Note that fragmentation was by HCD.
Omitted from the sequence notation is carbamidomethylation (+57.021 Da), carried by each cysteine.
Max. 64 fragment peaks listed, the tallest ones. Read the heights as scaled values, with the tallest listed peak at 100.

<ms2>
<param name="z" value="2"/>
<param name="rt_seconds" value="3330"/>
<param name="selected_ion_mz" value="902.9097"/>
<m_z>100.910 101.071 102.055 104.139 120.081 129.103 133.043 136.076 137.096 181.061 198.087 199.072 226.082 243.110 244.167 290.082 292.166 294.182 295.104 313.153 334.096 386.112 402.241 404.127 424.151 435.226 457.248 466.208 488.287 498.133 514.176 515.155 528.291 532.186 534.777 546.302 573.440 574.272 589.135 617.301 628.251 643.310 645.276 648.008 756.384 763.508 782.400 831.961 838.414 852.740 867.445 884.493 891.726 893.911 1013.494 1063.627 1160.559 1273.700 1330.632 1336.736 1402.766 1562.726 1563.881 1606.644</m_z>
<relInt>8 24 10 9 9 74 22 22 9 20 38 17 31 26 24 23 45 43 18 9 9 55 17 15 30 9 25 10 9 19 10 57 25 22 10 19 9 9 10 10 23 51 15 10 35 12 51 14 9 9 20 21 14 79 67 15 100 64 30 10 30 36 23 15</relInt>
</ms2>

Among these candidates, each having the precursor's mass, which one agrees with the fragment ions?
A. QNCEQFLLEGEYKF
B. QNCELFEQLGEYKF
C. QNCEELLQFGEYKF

Answer: B
Ion types: b and y; matched: 6 for A, 10 for B and 6 for C.

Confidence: very strong
Fragment annotation: [(101.071, "a1"), (102.055, "imm E"), (120.081, "imm F"), (133.043, "imm C(cam)"), (136.076, "imm Y"), (226.082, "b2-NH3"), (243.110, "b2"), (290.082, "int CE"), (292.166, "int YK"), (294.182, "y2"), (386.112, "b3-NH3"), (404.127, "int NCE"), (457.248, "y3"), (514.176, "b4-H2O"), (515.155, "b4-NH3"), (532.186, "b4"), (628.251, "b5-NH3"), (643.310, "y5"), (645.276, "b5"), (756.384, "y6"), (893.911, "prec-H2O²⁺"), (1013.494, "y8"), (1160.559, "y9"), (1562.726, "y12")]